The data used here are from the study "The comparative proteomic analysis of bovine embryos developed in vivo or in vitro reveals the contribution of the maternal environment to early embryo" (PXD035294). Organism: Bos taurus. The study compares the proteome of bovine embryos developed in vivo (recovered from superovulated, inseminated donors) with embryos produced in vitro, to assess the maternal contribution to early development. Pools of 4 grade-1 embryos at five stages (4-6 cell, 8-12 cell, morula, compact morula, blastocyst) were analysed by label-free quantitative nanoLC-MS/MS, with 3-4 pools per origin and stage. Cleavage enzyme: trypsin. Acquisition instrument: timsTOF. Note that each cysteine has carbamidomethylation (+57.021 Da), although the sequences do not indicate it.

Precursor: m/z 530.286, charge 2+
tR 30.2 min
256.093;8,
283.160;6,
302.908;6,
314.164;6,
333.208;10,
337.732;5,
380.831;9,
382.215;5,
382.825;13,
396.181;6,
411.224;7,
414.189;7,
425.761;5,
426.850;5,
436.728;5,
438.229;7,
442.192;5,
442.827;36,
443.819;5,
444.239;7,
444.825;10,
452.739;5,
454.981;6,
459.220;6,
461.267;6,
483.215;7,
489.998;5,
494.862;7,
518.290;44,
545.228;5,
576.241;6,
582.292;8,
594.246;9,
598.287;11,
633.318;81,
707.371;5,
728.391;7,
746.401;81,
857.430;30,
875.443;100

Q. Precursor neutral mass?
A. Evaluating 2 × (m/z − 1.00728) gives 1058.557 Da.

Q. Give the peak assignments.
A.
333.208	y(3)
461.267	y(4)
518.290	y(5)
633.318	y(6)
746.401	y(7)
875.443	y(8)
438.229	y(8)^2+
444.239	y(4)-17
728.391	y(7)-18
857.430	y(8)-18

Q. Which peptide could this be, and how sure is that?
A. ALELDGQSVK
Posterior probability: 0.99

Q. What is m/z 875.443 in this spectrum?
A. The peak at m/z 875.443 is assigned to y(8), which represents the last 8 residues (ELDGQSVK), charge 1+.

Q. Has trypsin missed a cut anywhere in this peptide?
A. Count: 0.

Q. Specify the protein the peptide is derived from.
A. E3 ubiquitin-protein ligase CHIP (STUB1, E1B7G3), residues 375 to 384; it is shared, with other genes numbering 2.